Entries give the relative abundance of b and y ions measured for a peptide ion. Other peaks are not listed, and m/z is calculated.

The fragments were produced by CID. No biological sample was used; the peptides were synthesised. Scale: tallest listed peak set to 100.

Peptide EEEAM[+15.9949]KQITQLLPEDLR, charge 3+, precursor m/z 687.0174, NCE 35
202.119 / 1 y3²⁺
259.092 / 1 b2
288.203 / 3 y2
315.166 / 6 y5²⁺
371.708 / 1 y6²⁺
388.135 / 1 b3
403.230 / 1 y3
428.250 / 1 y7²⁺
459.172 / 1 b4
488.226 / 2 b8²⁺
492.280 / 1 y8²⁺
532.273 / 2 y4
538.750 / 3 b9²⁺
542.803 / 3 y9²⁺
599.346 / 2 y10²⁺
602.779 / 7 b10²⁺
606.208 / 3 b5
629.325 / 100 y5
659.321 / 49 b11²⁺
663.375 / 1 y11²⁺
715.863 / 47 b12²⁺
727.422 / 2 y12²⁺
734.303 / 2 b6
742.409 / 19 y6
764.390 / 1 b13²⁺
800.940 / 1 y13²⁺
828.911 / 1 b14²⁺
836.459 / 3 y14²⁺
855.493 / 8 y7
862.361 / 2 b7
886.425 / 3 b15²⁺
942.967 / 1 b16²⁺
965.501 / 1 y16²⁺
975.445 / 2 b8
983.552 / 3 y8
1076.493 / 1 b9
1084.600 / 1 y9
1197.684 / 1 y10
1204.551 / 1 b10
1317.635 / 1 b11
1430.720 / 1 b12

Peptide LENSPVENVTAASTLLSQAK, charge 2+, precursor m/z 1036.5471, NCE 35
346.208 / 2 y3
357.177 / 1 b3
433.241 / 15 y4
444.209 / 4 b4
495.285 / 1 y10²⁺
541.262 / 2 b5
546.325 / 12 y5
595.343 / 1 y12²⁺
640.330 / 5 b6
652.364 / 2 y13²⁺
659.409 / 8 y6
716.886 / 1 y14²⁺
760.456 / 16 y7
766.420 / 1 y15²⁺
769.373 / 6 b7
814.946 / 27 y16²⁺
847.488 / 47 y8
858.462 / 7 y17²⁺
883.416 / 4 b8
915.484 / 11 y18²⁺
918.525 / 52 y9
980.005 / 4 y19²⁺
982.484 / 25 b9
989.563 / 37 y10
1083.532 / 7 b10
1090.610 / 100 y11
1154.569 / 12 b11
1189.679 / 26 y12
1225.606 / 14 b12
1303.722 / 40 y13
1312.638 / 4 b13
1413.686 / 2 b14
1432.764 / 27 y14
1526.770 / 4 b15
1531.833 / 4 y15
1628.885 / 33 y16
1639.854 / 6 b16
1715.917 / 4 y17
1726.886 / 1 b17
1829.960 / 1 y18
1854.944 / 2 b18
1925.981 / 1 b19

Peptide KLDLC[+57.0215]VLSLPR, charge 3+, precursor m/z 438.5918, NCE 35
136.589 / 1 y2²⁺
175.119 / 1 y1
179.110 / 1 b3²⁺
193.132 / 1 y3²⁺
235.652 / 1 b4²⁺
242.186 / 1 b2
272.172 / 17 y2
315.668 / 1 b5²⁺
342.724 / 5 y6²⁺
385.256 / 15 y3
465.260 / 13 b8²⁺
470.297 / 4 b4
472.288 / 100 y4
479.281 / 1 y8²⁺
521.802 / 5 b9²⁺
536.795 / 1 y9²⁺
570.328 / 1 b10²⁺
585.372 / 27 y5
593.337 / 1 y10²⁺
630.328 / 23 b5
684.440 / 3 y6
729.396 / 50 b6
842.480 / 4 b7
844.471 / 1 y7
929.512 / 1 b8
957.555 / 1 y8
1042.597 / 1 b9

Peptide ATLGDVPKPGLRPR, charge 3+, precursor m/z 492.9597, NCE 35
173.092 / 4 b2
175.119 / 1 y1
214.640 / 1 y3²⁺
271.182 / 1 y4²⁺
272.172 / 1 y2
286.176 / 2 b3
343.198 / 2 b4
348.219 / 3 y6²⁺
412.267 / 1 y7²⁺
428.273 / 1 y3
440.250 / 2 b9²⁺
458.225 / 5 b5
460.793 / 34 y8²⁺
510.327 / 44 y9²⁺
541.357 / 1 y4
557.293 / 3 b6
567.841 / 21 y10²⁺
596.352 / 100 y11²⁺
598.378 / 1 y5
652.893 / 55 y12²⁺
695.431 / 2 y6
703.417 / 2 y13²⁺
782.441 / 1 b8
823.526 / 1 y7
920.579 / 1 y8
936.515 / 1 b10
1019.647 / 1 y9

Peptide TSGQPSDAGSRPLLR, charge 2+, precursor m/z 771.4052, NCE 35
246.108 / 1 b3
288.203 / 3 y2
374.167 / 16 b4
399.751 / 2 y7²⁺
401.287 / 1 y3
435.269 / 100 y8²⁺
471.220 / 2 b5
492.783 / 3 y9²⁺
498.340 / 47 y4
536.299 / 3 y10²⁺
558.252 / 3 b6
571.265 / 2 b12²⁺
584.825 / 37 y11²⁺
627.807 / 3 b13²⁺
648.855 / 2 y12²⁺
654.441 / 3 y5
673.279 / 29 b7
677.365 / 25 y13²⁺
684.349 / 3 b14²⁺
720.881 / 9 y14²⁺
741.473 / 12 y6
744.316 / 10 b8
798.494 / 3 y7
801.337 / 1 b9
869.532 / 79 y8
888.369 / 2 b10
984.559 / 2 y9
1044.470 / 29 b11
1071.591 / 1 y10
1141.523 / 2 b12
1168.643 / 8 y11
1254.607 / 3 b13
1296.702 / 1 y12
1367.691 / 18 b14

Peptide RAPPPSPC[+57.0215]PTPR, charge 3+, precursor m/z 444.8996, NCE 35
163.103 / 1 b3²⁺
175.119 / 1 y1
187.113 / 1 y3²⁺
211.629 / 3 b4²⁺
228.146 / 4 b2
235.640 / 5 y4²⁺
260.156 / 3 b5²⁺
272.172 / 2 y2
303.672 / 13 b6²⁺
315.655 / 1 y5²⁺
325.198 / 3 b3
364.181 / 100 y6²⁺
373.219 / 1 y3
422.251 / 3 b4
456.224 / 1 y8²⁺
470.272 / 43 y4
480.740 / 1 b9²⁺
504.750 / 1 y9²⁺
519.304 / 1 b5
531.263 / 2 b10²⁺
553.277 / 9 y10²⁺
579.790 / 1 b11²⁺
606.336 / 43 b6
630.303 / 14 y5
703.389 / 1 b7
727.356 / 9 y6
814.388 / 1 y7
863.419 / 1 b8
911.440 / 1 y8

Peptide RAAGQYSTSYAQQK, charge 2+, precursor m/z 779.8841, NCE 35
228.146 / 1 b2
275.171 / 8 y2
299.183 / 2 b3
356.204 / 2 b4
403.230 / 5 y3
413.209 / 1 y7²⁺
418.206 / 1 b8²⁺
461.723 / 1 b9²⁺
474.267 / 22 y4
484.263 / 14 b5
538.256 / 1 y9²⁺
543.254 / 3 b10²⁺
578.773 / 7 b11²⁺
602.286 / 3 y10²⁺
630.796 / 2 y11²⁺
637.330 / 14 y5
642.802 / 3 b12²⁺
647.326 / 24 b6
666.315 / 1 y12²⁺
701.833 / 1 y13²⁺
706.831 / 11 b13²⁺
724.362 / 16 y6
734.358 / 19 b7
825.410 / 9 y7
835.406 / 23 b8
912.442 / 14 y8
922.438 / 36 b9
1075.505 / 8 y9
1085.501 / 65 b10
1156.538 / 92 b11
1203.564 / 1 y10
1260.585 / 3 y11
1284.597 / 100 b12
1331.623 / 2 y12
1402.660 / 4 y13
1412.655 / 32 b13

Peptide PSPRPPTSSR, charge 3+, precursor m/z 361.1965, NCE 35
175.095 / 4 y3²⁺
175.119 / 4 y1
185.092 / 10 b2
262.151 / 1 y2
274.145 / 1 y5²⁺
282.145 / 1 b3
322.672 / 4 y6²⁺
410.719 / 2 b8²⁺
438.246 / 3 b4
449.249 / 100 y8²⁺
450.231 / 8 y4
454.235 / 3 b9²⁺
492.765 / 23 y9²⁺
535.299 / 1 b5
547.283 / 1 y5
632.352 / 1 b6
644.336 / 1 y6

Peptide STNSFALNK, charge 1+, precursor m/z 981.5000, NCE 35
303.130 / 5 b3
374.240 / 54 y3
390.162 / 6 b4
445.277 / 100 y4
537.230 / 24 b5
592.345 / 46 y5
608.267 / 39 b6
679.377 / 57 y6
721.352 / 43 b7
793.420 / 75 y7
835.394 / 29 b8
894.468 / 10 y8

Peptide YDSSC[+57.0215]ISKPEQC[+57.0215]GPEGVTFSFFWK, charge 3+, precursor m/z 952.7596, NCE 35
279.098 / 2 b2
314.168 / 2 y4²⁺
333.192 / 14 y2
431.218 / 4 y6²⁺
471.205 / 5 b8²⁺
480.261 / 16 y3
531.276 / 1 y8²⁺
613.192 / 8 b5
624.308 / 2 y10²⁺
627.329 / 36 y4
648.282 / 7 b11²⁺
672.835 / 39 y11²⁺
701.346 / 44 y12²⁺
714.361 / 52 y5
726.276 / 20 b6
728.298 / 19 b12²⁺
756.808 / 27 b13²⁺
781.361 / 36 y13²⁺
805.335 / 31 b14²⁺
813.308 / 8 b7
845.390 / 18 y14²⁺
861.429 / 78 y6
869.856 / 28 b15²⁺
909.911 / 18 y15²⁺
941.403 / 59 b8
958.438 / 1 y16²⁺
962.477 / 100 y7
998.425 / 10 b18²⁺
1038.456 / 3 b9
1061.546 / 37 y8
1066.001 / 18 y18²⁺
1071.959 / 12 b19²⁺
1115.475 / 26 b20²⁺
1118.567 / 73 y9
1122.543 / 49 y19²⁺
1167.499 / 20 b10
1189.009 / 8 b21²⁺
1202.559 / 3 y20²⁺
1247.609 / 46 y10
1262.543 / 12 b22²⁺
1295.557 / 28 b11
1344.662 / 40 y11
1347.104 / 21 y23²⁺
1401.684 / 44 y12
1455.588 / 18 b12
1512.609 / 16 b13
1561.714 / 9 y13
1609.662 / 2 b14
1818.816 / 1 y15

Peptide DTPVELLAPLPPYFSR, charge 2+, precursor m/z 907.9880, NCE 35
262.151 / 1 y2
314.135 / 1 b3
409.219 / 1 y3
413.203 / 1 b4
524.285 / 1 y9²⁺
542.246 / 1 b5
572.283 / 1 y4
637.369 / 3 y11²⁺
655.330 / 4 b6
669.336 / 1 y5
751.424 / 4 y13²⁺
766.388 / 30 y6
768.414 / 22 b7
799.951 / 9 y14²⁺
839.451 / 69 b8
850.475 / 1 y15²⁺
879.472 / 1 y7
936.504 / 1 b9
976.525 / 100 y8
1047.562 / 38 y9
1049.588 / 21 b10
1146.641 / 1 b11
1160.646 / 7 y10
1243.693 / 1 b12
1273.730 / 3 y11
1402.773 / 1 y12
1406.757 / 1 b13
1501.841 / 1 y13
1553.825 / 1 b14
1598.894 / 1 y14
1640.857 / 1 b15

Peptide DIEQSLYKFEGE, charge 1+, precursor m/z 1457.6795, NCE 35
481.193 / 2 y4
486.219 / 2 b4
573.251 / 5 b5
609.288 / 32 y5
686.336 / 12 b6
772.351 / 35 y6
849.399 / 28 b7
885.435 / 10 y7
972.467 / 14 y8
977.494 / 4 b8
1100.526 / 7 y9
1124.562 / 90 b9
1229.568 / 10 y10
1253.605 / 100 b10
1310.626 / 20 b11
1342.652 / 29 y11

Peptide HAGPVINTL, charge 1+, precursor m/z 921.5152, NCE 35
266.125 / 1 b3
347.193 / 3 y3
363.178 / 1 b4
460.277 / 9 y4
462.246 / 29 b5
559.345 / 2 y5
575.330 / 79 b6
656.398 / 39 y6
689.373 / 55 b7
713.419 / 100 y7
784.456 / 22 y8
790.421 / 49 b8